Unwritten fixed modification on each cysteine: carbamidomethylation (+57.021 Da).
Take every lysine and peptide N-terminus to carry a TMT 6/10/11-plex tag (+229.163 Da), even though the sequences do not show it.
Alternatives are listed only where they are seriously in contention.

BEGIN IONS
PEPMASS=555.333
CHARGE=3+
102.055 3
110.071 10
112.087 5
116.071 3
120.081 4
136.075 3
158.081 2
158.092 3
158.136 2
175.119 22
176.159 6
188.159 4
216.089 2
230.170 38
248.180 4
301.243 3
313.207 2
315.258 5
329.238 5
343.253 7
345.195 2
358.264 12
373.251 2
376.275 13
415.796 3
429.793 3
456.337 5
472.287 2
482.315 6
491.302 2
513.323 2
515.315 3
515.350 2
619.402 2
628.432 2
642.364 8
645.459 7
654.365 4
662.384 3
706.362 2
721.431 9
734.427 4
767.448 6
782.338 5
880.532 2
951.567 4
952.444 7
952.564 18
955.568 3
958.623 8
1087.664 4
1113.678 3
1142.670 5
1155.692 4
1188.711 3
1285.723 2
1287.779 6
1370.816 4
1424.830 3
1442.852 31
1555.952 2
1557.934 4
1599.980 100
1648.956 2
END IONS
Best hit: M(+15.99)VTELAELKR, probability 90%
Mods: oxidation on M1; Formula: C67[13C]8H132N16[15N]2O21S; Explained intensity: 25%; Bonds covered: 6 of 9; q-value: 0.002; Organism: Nematostella vectensis; Measured neutral mass: 1662.977 Da; Order taken from the database: L5-E7, L8-K9
Fragment ions: imm. E at 102.055, imm. R-NH3 at 112.087, y1-NH3 at 158.092, y1 at 175.119, cleaved tag at 230.170, b3-CH4SO at 513.323, y2-NH3 at 515.350, y3-NH3 at 628.432, b4-CH4SO at 642.364, y3 at 645.459, b4 at 706.362, y6 at 958.623, y7 at 1087.664, y8 at 1188.711, y9 at 1287.779

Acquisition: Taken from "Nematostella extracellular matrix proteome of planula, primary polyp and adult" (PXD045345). The sample derives from Nematostella vectensis. Recorded for this sample: material: decellularized mesoglea (extracellular matrix). The protease used was trypsin. Spectra from Q Exactive.